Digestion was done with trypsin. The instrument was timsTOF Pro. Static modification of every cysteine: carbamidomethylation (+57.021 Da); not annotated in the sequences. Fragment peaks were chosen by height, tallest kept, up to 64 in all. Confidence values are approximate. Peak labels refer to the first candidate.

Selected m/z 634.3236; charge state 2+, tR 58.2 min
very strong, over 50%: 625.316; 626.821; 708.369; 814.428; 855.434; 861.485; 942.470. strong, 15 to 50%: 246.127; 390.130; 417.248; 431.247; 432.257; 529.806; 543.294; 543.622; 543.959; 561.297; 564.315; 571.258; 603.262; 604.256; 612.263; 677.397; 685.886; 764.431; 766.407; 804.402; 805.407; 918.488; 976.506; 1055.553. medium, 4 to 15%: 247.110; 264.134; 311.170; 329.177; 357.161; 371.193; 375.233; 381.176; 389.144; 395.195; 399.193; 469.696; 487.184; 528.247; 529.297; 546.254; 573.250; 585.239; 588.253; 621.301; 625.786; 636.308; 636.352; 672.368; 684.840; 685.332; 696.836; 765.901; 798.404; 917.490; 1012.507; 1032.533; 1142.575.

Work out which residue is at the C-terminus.
Arginine (R).

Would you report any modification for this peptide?
Nope.

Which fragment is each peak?
y3 = 417.248; y4 = 564.315; y5 = 677.397; y6 = 764.431; y7 = 861.485; y7^2 = 431.247; y8 = 976.506; b3-H2O = 389.144; b3-NH3 = 390.130; b4-NH3 = 487.184; a2 = 264.134; p-H2O^2 = 625.316

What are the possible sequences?
QYDPSLFLER 99%

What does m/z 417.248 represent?
Assignment for m/z 417.248: y3, i.e. the last 3 residues (LER), charge 1+.

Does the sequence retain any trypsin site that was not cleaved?
Zero.